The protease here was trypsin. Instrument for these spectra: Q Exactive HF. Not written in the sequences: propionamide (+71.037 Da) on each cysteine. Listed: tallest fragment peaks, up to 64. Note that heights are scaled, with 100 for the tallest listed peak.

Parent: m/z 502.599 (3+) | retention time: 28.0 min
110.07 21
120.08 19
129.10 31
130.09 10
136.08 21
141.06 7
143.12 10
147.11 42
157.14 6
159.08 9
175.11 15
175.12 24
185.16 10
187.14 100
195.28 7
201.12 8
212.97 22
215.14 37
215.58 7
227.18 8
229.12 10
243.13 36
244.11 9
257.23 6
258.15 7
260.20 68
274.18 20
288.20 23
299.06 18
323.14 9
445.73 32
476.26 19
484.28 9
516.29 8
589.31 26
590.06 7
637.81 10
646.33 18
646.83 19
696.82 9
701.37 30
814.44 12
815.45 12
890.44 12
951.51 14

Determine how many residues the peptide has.
14 amino acid residues.

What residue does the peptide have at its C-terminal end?
That is arginine (R).

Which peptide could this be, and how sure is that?
TLNPEHLGQGGVQR 99%

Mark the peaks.
175.12 is y1+, 516.29 is y5+, 701.37 is y7+, 814.44 is y8+, 951.51 is y9+, 476.26 is y9++, 589.31 is y11++, 646.33 is y12++, 215.14 is b2+, 637.81 is y12-NH3++, 187.14 is a2+, 110.07 is imm(H), 646.83 is y12++ isotope, 815.45 is y8+ isotope

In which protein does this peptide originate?
Complement C3 (C3, Q2UVX4), residues 945 to 958.